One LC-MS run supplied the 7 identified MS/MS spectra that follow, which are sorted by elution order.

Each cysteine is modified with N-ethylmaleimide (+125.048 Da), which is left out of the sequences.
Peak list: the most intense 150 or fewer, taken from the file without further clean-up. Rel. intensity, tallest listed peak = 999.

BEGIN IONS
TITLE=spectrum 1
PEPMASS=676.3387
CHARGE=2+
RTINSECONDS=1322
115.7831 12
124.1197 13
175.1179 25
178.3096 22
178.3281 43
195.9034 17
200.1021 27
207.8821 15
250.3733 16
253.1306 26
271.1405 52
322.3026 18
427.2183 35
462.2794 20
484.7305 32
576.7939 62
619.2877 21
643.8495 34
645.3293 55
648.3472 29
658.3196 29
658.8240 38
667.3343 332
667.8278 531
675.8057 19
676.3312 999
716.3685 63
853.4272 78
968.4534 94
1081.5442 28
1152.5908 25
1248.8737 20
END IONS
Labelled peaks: 175.12 -> y1, 645.33 -> y6, 716.37 -> y7, 853.43 -> y8, 427.22 -> y8++, 968.45 -> y9, 484.73 -> y9++, 1081.54 -> y10, 1152.59 -> y11, 576.79 -> y11++, 200.10 -> b2, 271.14 -> b3, 253.13 -> b3-H2O, 619.29 -> b6-NH3, 667.33 -> precursor-H2O++, 667.83 -> precursor-NH3++
Call: QAAIDHAAQAAER
Probability: 99%
Intensity explained: 53% | Bonds covered: 7 of 12 | Observed mass: 1350.663 Da

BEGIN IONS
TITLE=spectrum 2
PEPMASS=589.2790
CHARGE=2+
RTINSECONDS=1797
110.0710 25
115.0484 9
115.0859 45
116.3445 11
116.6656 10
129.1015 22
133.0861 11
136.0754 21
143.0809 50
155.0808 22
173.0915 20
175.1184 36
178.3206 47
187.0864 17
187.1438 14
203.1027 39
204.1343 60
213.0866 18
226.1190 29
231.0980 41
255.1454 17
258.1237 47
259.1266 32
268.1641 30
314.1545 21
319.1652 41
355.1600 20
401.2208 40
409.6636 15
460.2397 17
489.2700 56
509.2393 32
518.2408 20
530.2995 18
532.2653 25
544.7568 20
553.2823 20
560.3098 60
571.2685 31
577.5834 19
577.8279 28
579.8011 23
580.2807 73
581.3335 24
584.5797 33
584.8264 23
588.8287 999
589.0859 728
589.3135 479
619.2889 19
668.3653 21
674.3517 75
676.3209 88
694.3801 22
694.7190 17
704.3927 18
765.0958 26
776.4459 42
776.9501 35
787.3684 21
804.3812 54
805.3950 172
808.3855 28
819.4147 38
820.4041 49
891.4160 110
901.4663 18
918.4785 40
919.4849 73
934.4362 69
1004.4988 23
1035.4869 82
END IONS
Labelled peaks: 204.13 -> y2, 319.17 -> y3, 489.27 -> y5, 560.31 -> y6, 674.35 -> y7, 805.40 -> y8, 934.44 -> y9, 1035.49 -> y10, 518.24 -> y10++, 143.08 -> b2, 129.10 -> y1-H2O, 787.37 -> y8-H2O, 509.24 -> y10-H2O++, 544.76 -> y11-H2O++, 226.12 -> b3-H2O, 355.16 -> b4-H2O, 115.09 -> a2, 580.28 -> precursor-H2O++
Call: AATEMNAGLDGK
Probability: 99%
Intensity explained: 20% | Bonds covered: 8 of 11 | Observed mass: 1176.543 Da
Probably co-isolated: ATLSQGSGGGWR (2+), giving 173.09 -> b2, 175.12 -> y1, 532.27 -> y5, 676.32 -> y7, 804.38 -> y8, 891.42 -> y9, 1004.50 -> y10

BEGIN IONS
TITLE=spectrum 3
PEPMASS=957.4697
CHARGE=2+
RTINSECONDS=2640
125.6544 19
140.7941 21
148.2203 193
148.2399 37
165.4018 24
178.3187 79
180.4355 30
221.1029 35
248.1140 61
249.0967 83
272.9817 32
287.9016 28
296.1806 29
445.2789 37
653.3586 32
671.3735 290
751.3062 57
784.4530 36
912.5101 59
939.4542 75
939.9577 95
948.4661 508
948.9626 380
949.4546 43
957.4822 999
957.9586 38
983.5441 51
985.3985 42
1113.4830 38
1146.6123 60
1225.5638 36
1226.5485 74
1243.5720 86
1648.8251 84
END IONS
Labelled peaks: 445.28 -> y4, 671.37 -> y6, 784.45 -> y7, 912.51 -> y9, 983.54 -> y10, 1146.61 -> y11, 1648.83 -> y17, 1243.57 -> b13, 653.36 -> y6-H2O, 248.11 -> b2-H2O, 249.10 -> b2-NH3, 751.31 -> b8-NH3, 985.40 -> b10-NH3, 1225.56 -> b13-H2O, 1226.55 -> b13-NH3, 948.47 -> precursor-H2O++, 948.96 -> precursor-H2O++ iso1
Call: QHGSGTAEYAGALPEGLQK
Probability: 90%
Intensity explained: 52% | Bonds covered: 7 of 18 | Observed mass: 1912.925 Da

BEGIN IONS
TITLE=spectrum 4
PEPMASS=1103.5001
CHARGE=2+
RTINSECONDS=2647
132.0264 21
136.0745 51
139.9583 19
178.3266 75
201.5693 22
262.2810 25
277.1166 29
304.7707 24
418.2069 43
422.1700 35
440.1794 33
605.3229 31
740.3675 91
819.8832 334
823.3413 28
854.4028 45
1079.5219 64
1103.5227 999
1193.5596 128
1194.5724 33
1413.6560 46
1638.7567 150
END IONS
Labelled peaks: 418.21 -> y4, 740.37 -> y7, 854.40 -> y9, 1079.52 -> y11, 1193.56 -> y13, 1413.66 -> y15, 1638.76 -> y17, 819.88 -> y17++, 277.12 -> b2, 440.18 -> b3, 422.17 -> b3-H2O, 136.07 -> Imm-Y, 1194.57 -> y13 iso1
Call: EFYQPQGYGGPQGGPPQGGER
Probability: 90%
Intensity explained: 47% | Bonds covered: 9 of 20 | Observed mass: 2204.986 Da

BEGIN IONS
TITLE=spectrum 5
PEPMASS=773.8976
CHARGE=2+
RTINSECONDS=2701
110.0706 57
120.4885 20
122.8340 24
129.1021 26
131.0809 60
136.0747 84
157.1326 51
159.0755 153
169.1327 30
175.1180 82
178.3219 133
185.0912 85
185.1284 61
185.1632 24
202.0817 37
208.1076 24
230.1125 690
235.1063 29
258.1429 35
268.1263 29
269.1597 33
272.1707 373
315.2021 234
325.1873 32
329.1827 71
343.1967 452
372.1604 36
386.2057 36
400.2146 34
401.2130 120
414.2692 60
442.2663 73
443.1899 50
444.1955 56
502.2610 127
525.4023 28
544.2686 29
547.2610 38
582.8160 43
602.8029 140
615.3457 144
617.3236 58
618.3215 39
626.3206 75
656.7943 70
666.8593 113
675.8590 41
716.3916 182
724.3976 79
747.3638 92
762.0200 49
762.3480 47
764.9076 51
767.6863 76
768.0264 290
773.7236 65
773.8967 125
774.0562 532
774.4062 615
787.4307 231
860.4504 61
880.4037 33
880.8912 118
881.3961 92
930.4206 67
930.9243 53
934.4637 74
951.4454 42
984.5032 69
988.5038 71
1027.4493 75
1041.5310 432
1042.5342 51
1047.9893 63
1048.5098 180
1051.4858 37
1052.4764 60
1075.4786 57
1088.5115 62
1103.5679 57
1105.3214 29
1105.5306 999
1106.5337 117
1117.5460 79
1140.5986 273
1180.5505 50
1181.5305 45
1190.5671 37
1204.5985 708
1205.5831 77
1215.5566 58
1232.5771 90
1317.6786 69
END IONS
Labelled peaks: 175.12 -> y1, 272.17 -> y2, 401.21 -> y3, 502.26 -> y4, 615.35 -> y5, 716.39 -> y6, 787.43 -> y7, 934.46 -> y8, 1048.51 -> y9, 1105.53 -> y10, 1204.60 -> y11, 602.80 -> y11++, 1317.68 -> y12, 159.08 -> b2, 230.11 -> b3, 343.20 -> b4, 442.27 -> b5, 984.50 -> y9-CH4SO, 1041.53 -> y10-CH4SO, 1088.51 -> y10-NH3, 544.27 -> y10-H2O++, 1140.60 -> y11-CH4SO, 325.19 -> b4-H2O, 131.08 -> a2, 315.20 -> a4, 414.27 -> a5, 773.90 -> precursor++, 157.13 -> AI-CO internal, 185.13 -> AI internal, 1042.53 -> y10-CH4SO iso1, 1106.53 -> y10 iso1
Call: SAAIVGNM[Oxidation]ATLTEPR
Probability: 99%
Intensity explained: 58% | Bonds covered: 13 of 14 | Observed mass: 1545.781 Da

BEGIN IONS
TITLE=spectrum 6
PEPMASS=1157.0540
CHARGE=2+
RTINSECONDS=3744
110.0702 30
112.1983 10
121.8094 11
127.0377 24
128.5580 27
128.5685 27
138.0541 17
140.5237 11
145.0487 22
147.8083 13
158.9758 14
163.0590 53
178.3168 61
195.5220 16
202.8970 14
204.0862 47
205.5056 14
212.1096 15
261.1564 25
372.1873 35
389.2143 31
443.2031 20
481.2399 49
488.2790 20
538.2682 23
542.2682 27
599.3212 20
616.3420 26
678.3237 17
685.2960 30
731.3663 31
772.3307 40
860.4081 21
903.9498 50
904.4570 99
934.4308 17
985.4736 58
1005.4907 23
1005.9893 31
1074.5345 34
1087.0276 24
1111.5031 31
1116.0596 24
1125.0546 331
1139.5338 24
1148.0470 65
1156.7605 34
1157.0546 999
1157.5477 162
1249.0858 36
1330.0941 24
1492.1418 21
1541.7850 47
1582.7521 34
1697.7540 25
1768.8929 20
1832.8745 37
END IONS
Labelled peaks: 261.16 -> y2, 389.21 -> y3, 488.28 -> y4, 616.34 -> y5, 731.37 -> y6, 860.41 -> y7, 1074.53 -> y9, 1541.79 -> y13, 1832.87 -> y16, 985.47 -> y17++, 481.24 -> b4, 538.27 -> b5, 685.30 -> b6, 772.33 -> b7, 1111.50 -> b10, 1582.75 -> b14, 1697.75 -> b15, 372.19 -> y3-NH3, 599.32 -> y5-NH3, 934.43 -> b9-CH4SO, 1125.05 -> precursor-CH4SO++, 1148.05 -> precursor-H2O++, 1157.05 -> precursor++, 110.07 -> Imm-H, 1157.55 -> precursor++ iso1
Call: [Acetyl]-STLHGM[Oxidation]SPELQTLEDQVQNK
Probability: 99%
Intensity explained: 72% | Bonds covered: 13 of 19 | Observed mass: 2312.093 Da

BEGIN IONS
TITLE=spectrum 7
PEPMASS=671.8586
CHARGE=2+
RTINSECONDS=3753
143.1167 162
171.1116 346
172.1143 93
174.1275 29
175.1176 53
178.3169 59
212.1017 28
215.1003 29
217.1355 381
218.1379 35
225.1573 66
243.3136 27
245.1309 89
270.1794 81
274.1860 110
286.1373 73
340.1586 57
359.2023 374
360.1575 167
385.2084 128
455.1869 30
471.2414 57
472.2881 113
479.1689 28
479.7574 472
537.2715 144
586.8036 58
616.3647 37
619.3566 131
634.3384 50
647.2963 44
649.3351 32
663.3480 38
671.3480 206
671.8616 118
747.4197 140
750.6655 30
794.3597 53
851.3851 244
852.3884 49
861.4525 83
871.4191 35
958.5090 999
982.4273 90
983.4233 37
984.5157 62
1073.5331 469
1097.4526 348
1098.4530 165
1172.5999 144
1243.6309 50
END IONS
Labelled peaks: 175.12 -> y1, 359.20 -> y3, 472.29 -> y4, 619.36 -> y5, 747.42 -> y6, 861.45 -> y7, 958.51 -> y8, 479.76 -> y8++, 1073.53 -> y9, 537.27 -> y9++, 1172.60 -> y10, 586.80 -> y10++, 1243.63 -> y11, 171.11 -> b2, 270.18 -> b3, 385.21 -> b4, 871.42 -> b8, 984.52 -> b9, 471.24 -> y8-NH3++, 143.12 -> a2, 663.35 -> precursor-NH3++, 212.10 -> PN internal, 215.10 -> VD internal, 286.14 -> AVD internal, 340.16 -> PNQ internal, 455.19 -> DPNQ internal, 172.11 -> b2 iso1
Call: VAVDPNQFLPSR
Probability: 99%
Intensity explained: 64% | Bonds covered: 10 of 11 | Observed mass: 1341.703 Da
Probably co-isolated: MIDMGFEEDVR (2+), giving 245.13 -> b2, 274.19 -> y2, 360.16 -> b3, 647.30 -> y5, 794.36 -> y6, 851.39 -> y7, 982.43 -> y8, 1097.45 -> y9

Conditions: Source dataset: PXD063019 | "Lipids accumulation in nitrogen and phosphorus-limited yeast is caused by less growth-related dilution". Species in the dataset: Yarrowia lipolytica and Rhodotorula toruloides. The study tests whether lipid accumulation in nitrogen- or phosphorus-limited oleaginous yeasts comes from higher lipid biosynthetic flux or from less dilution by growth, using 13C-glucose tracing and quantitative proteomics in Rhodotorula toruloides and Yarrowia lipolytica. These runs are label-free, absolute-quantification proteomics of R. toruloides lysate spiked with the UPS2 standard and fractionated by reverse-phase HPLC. The sample: strain: IFO0880; material: cells; method: label-free data-dependent acquisition, Orbitrap Fusion Lumos. Digestion: trypsin. Fragmentation technique: HCD.